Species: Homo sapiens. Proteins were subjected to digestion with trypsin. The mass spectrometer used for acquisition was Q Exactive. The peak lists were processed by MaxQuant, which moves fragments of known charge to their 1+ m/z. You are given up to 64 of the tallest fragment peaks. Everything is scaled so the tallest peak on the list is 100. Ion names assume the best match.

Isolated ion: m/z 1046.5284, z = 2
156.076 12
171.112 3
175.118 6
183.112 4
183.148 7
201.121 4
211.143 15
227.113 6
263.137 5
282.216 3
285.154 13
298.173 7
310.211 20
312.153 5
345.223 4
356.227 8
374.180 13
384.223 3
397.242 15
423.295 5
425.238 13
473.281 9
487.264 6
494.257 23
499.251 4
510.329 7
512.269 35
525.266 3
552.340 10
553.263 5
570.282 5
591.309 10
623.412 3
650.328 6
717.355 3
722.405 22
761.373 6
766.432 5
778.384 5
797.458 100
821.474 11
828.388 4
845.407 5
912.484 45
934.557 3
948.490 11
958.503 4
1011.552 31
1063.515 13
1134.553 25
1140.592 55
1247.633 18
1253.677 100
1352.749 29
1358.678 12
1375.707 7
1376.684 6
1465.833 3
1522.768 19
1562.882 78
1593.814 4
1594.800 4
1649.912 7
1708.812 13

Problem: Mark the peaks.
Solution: 156.076 y1; 171.112 b2; 227.113 y2; 285.154 b3; 356.227 a4; 374.180 y3; 384.223 b4; 487.264 y4; 499.251 b5; 553.263 b6-NH3; 570.282 b6; 650.328 y5; 717.355 b7; 778.384 y6; 828.388 b8-NH3; 845.407 b8; 948.490 y8; 958.503 b9; 1063.515 y9; 1134.553 y10; 1247.633 y11; 1358.678 y12-NH3; 1375.707 y12; 1522.768 y13; 1593.814 y14; 1708.812 y15

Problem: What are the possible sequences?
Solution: LGNVDAFQLADGLQYIFAH
Certainty: almost certain, 99%

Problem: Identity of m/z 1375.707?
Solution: The peak at m/z 1375.707 comes from y12, that is, the last 12 residues (QLADGLQYIFAH), charge 1+.